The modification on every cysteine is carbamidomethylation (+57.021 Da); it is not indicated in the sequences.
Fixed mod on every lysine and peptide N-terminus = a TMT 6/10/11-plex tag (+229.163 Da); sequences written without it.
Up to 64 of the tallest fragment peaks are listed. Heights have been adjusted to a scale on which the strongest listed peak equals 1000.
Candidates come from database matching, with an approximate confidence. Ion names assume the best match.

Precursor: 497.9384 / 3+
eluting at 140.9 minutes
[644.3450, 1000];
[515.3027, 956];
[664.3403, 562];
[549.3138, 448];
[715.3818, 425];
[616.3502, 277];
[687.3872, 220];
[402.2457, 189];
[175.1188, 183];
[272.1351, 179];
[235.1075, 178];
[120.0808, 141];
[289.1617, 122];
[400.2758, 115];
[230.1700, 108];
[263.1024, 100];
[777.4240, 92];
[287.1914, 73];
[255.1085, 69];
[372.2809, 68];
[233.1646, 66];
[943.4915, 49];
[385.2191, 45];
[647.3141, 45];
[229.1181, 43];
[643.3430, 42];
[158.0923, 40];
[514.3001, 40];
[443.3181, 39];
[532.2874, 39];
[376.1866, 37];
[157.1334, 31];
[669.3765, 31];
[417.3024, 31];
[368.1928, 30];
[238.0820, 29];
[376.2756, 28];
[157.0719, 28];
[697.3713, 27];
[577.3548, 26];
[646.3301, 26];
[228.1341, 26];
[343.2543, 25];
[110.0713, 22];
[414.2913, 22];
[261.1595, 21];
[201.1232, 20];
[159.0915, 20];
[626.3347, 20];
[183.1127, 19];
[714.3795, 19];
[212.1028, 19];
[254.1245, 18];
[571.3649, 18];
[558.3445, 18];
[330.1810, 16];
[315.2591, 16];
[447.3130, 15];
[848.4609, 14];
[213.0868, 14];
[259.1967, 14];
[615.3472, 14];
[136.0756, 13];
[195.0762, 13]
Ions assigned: Imm-F 120.08 | y1-NH3 158.09 | y1 175.12 | internal LD-CO 201.12 | internal IN 228.13 | internal LD 229.12 | cleaved tag 230.17 | internal FI-CO 233.16 | internal DF-CO 235.11 | a1 259.20 | internal FI 261.16 | internal DF 263.10 | y2-NH3 272.14 | b1 287.19 | y2 289.16 | a2 372.28 | internal IDF 376.19 | y3-NH3 385.22 | b2 400.28 | y3 402.25 | b3 515.30 | y4-NH3 532.29 | y4 549.31 | a4 616.35 | b4-H2O 626.33 | b4 644.35 | y5-H2O 646.33 | y5-NH3 647.31 | y5 664.34 | a5 687.39 | b5-H2O 697.37 | b5 715.38 | y6 777.42 | y7 848.46 | b7 943.49
Match: GLDEAIDFINR
Probability correct: 99%
Elemental formula: C63[13C]4H107N16[15N]O21
Calculated monoisotopic mass: 1490.7932 Da
Backbone bonds with an ion: 10 of 10

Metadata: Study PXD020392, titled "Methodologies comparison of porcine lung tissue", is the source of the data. The sample originates from Sus scrofa domesticus. The sample: material: lung tissue; tmt mix: control and hydrogen sulfide inhalation lung samples; fraction: fraction 4. Digestion was done with trypsin. Acquired on Orbitrap Fusion Lumos with HCD.